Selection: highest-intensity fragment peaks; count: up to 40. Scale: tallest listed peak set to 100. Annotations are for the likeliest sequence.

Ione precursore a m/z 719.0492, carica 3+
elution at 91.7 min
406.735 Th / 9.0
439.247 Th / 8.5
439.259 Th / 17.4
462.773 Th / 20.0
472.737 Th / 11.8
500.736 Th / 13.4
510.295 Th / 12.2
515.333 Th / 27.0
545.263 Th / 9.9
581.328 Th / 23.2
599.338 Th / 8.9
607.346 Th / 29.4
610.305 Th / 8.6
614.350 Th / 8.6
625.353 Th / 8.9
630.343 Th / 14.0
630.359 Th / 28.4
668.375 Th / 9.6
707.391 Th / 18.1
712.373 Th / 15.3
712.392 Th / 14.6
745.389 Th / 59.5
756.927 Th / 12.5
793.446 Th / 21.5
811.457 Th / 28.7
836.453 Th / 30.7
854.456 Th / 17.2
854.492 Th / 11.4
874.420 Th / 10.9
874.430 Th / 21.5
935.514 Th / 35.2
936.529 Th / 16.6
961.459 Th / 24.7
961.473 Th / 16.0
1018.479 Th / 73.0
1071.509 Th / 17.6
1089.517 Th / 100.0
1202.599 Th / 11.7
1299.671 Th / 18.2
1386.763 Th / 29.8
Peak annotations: internal-PLEV (439.26), y9-H2O²⁺ (500.74), y4 (515.33), y10²⁺ (545.26), b6 (581.33), internal-PLEVSV (625.35), y5 (630.36), y6 (745.39), b9-H2O (836.45), b9 (854.46), y7 (874.43), b10-H2O (935.51), y8 (961.46), y9 (1018.48), y10-H2O (1071.51), y10 (1089.52), y11 (1202.60)
Sequences that fit:
- AAPLEVSVSVIAGSEDDINLR (0.99)
Chemical formula: C92H155N25O34
Calculated monoisotopic mass: 2154.1168 Da
Precursor mass error: +4.1 ppm
Matched intensity: 59%
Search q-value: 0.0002
Protein: Uncharacterized protein (A0A6M4B9V7)
Residues: 59-79
Order not shown by the fragments: A1-V6, S7-S9, I18-R21

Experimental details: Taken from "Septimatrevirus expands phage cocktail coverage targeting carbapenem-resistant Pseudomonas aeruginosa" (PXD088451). Digestion: trypsin. Measurements were performed with timsTOF HT as the instrument.